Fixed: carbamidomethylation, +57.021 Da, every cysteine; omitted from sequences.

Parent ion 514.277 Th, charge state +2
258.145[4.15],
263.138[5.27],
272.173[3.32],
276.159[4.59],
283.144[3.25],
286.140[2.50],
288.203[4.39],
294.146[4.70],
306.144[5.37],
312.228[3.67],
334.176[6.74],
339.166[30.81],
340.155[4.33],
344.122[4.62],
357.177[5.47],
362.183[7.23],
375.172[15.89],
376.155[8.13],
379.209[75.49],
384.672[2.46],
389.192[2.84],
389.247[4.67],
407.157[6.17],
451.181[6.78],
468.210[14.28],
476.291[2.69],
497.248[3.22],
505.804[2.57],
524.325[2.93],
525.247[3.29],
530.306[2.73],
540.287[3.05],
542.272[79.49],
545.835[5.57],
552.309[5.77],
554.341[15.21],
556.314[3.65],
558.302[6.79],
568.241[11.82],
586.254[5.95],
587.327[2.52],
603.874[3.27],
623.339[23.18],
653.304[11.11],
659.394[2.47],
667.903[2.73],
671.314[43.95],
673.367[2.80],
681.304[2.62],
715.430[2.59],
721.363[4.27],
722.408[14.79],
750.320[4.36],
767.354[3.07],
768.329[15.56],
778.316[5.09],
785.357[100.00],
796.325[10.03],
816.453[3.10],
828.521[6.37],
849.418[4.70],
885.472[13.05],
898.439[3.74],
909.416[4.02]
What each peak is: {"y5": 623.339, "y6": 722.408, "y7": 885.472, "y4": 552.309, "b3": 306.144, "y2": 276.159, "y2-H2O": 258.145}
Call: AAYVAYIEK
Certainty: 0.90
PTMs: none
Formula: C49H74N10O14
Matched intensity: 10%
Bonds covered: 5 of 8
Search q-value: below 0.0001
Measured neutral mass: 1026.539 Da
Residues the ladder does not order: Y6-I7, E8-K9
Likely co-fragmented peptide: ELNEYFGR, charge 2, m/z 514.25; its peaks: b3 357.177, y3 379.209, y4 542.272, y5 671.314, y6 785.357, y7 898.439

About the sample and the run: Organism(s): Myxococcus xanthus. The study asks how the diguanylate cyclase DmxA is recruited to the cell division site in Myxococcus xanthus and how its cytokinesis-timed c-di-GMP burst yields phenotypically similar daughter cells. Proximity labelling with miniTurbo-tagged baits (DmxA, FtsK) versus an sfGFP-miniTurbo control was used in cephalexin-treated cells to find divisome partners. Proteins were cut into peptides with trypsin. These are HCD spectra acquired on Orbitrap Exploris 480.